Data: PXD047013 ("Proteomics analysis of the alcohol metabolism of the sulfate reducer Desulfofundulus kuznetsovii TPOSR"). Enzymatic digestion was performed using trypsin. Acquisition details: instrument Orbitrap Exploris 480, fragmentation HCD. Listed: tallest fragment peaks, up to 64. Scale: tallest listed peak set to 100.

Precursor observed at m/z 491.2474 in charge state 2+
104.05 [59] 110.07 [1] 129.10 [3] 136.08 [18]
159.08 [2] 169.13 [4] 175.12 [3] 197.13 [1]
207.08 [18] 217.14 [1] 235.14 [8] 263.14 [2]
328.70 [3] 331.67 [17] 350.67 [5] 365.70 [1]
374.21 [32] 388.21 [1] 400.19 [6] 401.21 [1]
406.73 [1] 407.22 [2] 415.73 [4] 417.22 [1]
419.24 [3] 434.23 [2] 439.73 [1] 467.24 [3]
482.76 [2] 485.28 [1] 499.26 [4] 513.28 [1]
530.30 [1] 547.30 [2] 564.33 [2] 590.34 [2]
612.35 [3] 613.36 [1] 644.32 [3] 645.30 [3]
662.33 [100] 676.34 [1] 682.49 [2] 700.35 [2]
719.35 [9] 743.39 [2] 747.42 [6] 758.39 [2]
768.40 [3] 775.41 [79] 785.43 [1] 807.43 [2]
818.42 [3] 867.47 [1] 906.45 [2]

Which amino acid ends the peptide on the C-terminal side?
Glycine (G).

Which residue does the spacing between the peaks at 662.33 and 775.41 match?
Between the peaks lies a gap of 113.08, matching leucine or isoleucine (L/I), for which the residue mass is 113.08.

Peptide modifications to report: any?
No reportable modification.

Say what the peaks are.
| m/z | ion |
|---|---|
| 104.05 | Imm-M |
| 136.08 | Imm-Y |
| 207.08 | y2 |
| 235.14 | a2 |
| 263.14 | b2 |
| 331.67 | b5^2 |
| 388.21 | b6^2 |
| 400.19 | internal RQD |
| 419.24 | b3 |
| 499.26 | internal VRQD |
| 513.28 | internal RQDL |
| 547.30 | b4 |
| 644.32 | b5-H2O |
| 645.30 | b5-NH3 |
| 662.33 | b5 |
| 719.35 | y6 |
| 747.42 | a6 |
| 758.39 | b6-NH3 |
| 775.41 | b6 |
| 818.42 | y7 |
| 906.45 | b7 |

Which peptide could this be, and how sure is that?
YVRQDLMG (99%)

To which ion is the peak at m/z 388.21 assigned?
Peak m/z 388.21 -> b6^2: the first 6 residues (YVRQDL), charge 2+.

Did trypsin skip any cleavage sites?
Yes; the enzyme missed 1, after R3.